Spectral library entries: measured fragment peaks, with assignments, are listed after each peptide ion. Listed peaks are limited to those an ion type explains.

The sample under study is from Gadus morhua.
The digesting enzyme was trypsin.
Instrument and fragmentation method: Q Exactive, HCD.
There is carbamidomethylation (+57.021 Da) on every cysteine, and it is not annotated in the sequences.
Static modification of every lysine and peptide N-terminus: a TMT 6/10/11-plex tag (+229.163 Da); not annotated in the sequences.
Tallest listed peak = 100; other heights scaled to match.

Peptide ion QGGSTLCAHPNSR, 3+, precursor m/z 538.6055
110.072 | 83 "imm. H"
133.044 | 17 "imm. C(cam)"
158.093 | 6 "y1-NH3"
175.119 | 14 "y1"
212.104 | 5 "internal-PN"
230.171 | 21 "cleaved tag"
299.136 | 5 "internal-PNS"
305.657 | 7 "y5++"
330.235 | 5 "a1"
358.229 | 9 "b1"
376.195 | 6 "y3"
456.221 | 15 "y4-NH3"
472.273 | 14 "b3"
473.248 | 100 "y4"
531.309 | 6 "a4"
541.295 | 6 "b4-H2O"
559.305 | 22 "b4"
610.307 | 20 "y5"
632.358 | 14 "a5"
642.344 | 15 "b5-H2O"
660.353 | 51 "b5"
681.345 | 19 "y6"
745.442 | 9 "a6"
773.437 | 24 "b6"
841.376 | 25 "y7"
905.473 | 9 "a7"
933.468 | 23 "b7"
954.460 | 7 "y8"
1004.507 | 10 "b8"
Confidence in the match: 99%

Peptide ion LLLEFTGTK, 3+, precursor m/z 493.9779
120.081 | 100 "imm. F"
159.077 | 4 "internal-TG"
221.129 | 4 "internal-FT-CO"
230.170 | 34 "cleaved tag"
231.113 | 4 "internal-FT-H2O"
249.123 | 5 "internal-FT"
258.671 | 11 "y3-H2O++"
309.195 | 3 "y4-H2O++"
315.259 | 8 "a1"
343.254 | 28 "b1"
376.276 | 45 "y1"
428.343 | 6 "a2"
456.338 | 58 "b2"
459.313 | 3 "y2-H2O"
477.324 | 26 "y2"
516.334 | 15 "y3-H2O"
534.345 | 52 "y3"
541.428 | 6 "a3"
569.423 | 51 "b3"
617.382 | 8 "y4-H2O"
635.393 | 17 "y4"
670.471 | 11 "a4"
698.466 | 79 "b4"
764.450 | 4 "y5-H2O"
782.461 | 3 "y5"
817.539 | 4 "a5"
845.534 | 9 "b5"
Confidence in the match: 99%

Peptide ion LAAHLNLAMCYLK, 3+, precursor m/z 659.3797
110.072 | 52 "imm. H"
136.076 | 11 "imm. Y"
228.134 | 11 "internal-LN"
230.170 | 46 "cleaved tag"
311.697 | 61 "b4++"
343.255 | 8 "b1"
368.239 | 24 "b5++"
376.276 | 54 "y1"
414.292 | 13 "b2"
416.256 | 5 "b6-H2O++"
425.261 | 100 "b6++"
481.803 | 35 "b7++"
485.329 | 57 "b3"
489.360 | 34 "y2"
508.810 | 5 "b8-NH3++"
517.322 | 17 "b8++"
594.393 | 9 "a4"
622.388 | 36 "b4"
652.424 | 28 "y3"
735.472 | 7 "b5"
812.455 | 29 "y4"
849.514 | 5 "b6"
943.495 | 23 "y5"
1014.533 | 16 "y6"
1127.616 | 6 "y7"
Confidence in the match: 99%

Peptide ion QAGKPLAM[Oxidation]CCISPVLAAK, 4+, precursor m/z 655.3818
230.170 | 64 "cleaved tag"
284.160 | 8 "internal-SPV"
310.212 | 7 "internal-PVL"
358.228 | 8 "b1"
376.275 | 60 "y1"
422.275 | 44 "b4++"
447.312 | 74 "y2"
518.349 | 100 "y3"
527.344 | 40 "b6++"
562.863 | 32 "b7++"
631.433 | 72 "y4"
730.502 | 18 "y5"
827.555 | 55 "y6"
843.544 | 9 "b4"
914.586 | 18 "y7"
Confidence in the match: 90%

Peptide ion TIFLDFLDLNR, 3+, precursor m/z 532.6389
112.087 | 2 "imm. R-NH3"
120.081 | 100 "imm. F"
158.093 | 4 "y1-NH3"
175.119 | 18 "y1"
201.124 | 9 "internal-LD-CO"
229.118 | 9 "internal-LD"
230.170 | 15 "cleaved tag"
233.165 | 8 "internal-IF-CO"
235.108 | 10 "internal-DF-CO"
261.160 | 4 "internal-IF"
263.103 | 5 "internal-DF"
272.135 | 12 "y2-NH3"
289.162 | 6 "y2"
303.223 | 4 "a1"
331.218 | 25 "b1"
376.187 | 6 "internal-FLD"
385.219 | 7 "y3-NH3"
402.246 | 48 "y3"
416.307 | 11 "a2"
426.291 | 5 "b2-H2O"
444.302 | 55 "b2"
491.214 | 2 "internal-DFLD"
500.246 | 7 "y4-NH3"
517.273 | 63 "y4"
563.376 | 12 "a3"
591.371 | 73 "b3"
630.357 | 31 "y5"
676.460 | 2 "a4"
704.455 | 10 "b4"
777.426 | 18 "y6"
819.482 | 71 "b5"
892.453 | 14 "y7"
938.556 | 4 "a6"
966.549 | 5 "b6"
Confidence in the match: 99%

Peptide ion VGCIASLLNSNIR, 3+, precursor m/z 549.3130
175.119 | 31 "y1"
230.170 | 48 "cleaved tag"
329.238 | 9 "b1"
386.259 | 14 "b2"
489.277 | 14 "y4"
518.296 | 23 "a3"
546.291 | 100 "b3"
586.294 | 9 "y5-NH3"
603.321 | 49 "y5"
631.380 | 17 "a4"
659.375 | 34 "b4"
699.378 | 8 "y6-NH3"
716.405 | 46 "y6"
730.412 | 21 "b5"
799.434 | 34 "b6-H2O"
817.444 | 25 "b6"
829.490 | 13 "y7"
916.521 | 34 "y8"
Confidence in the match: 99%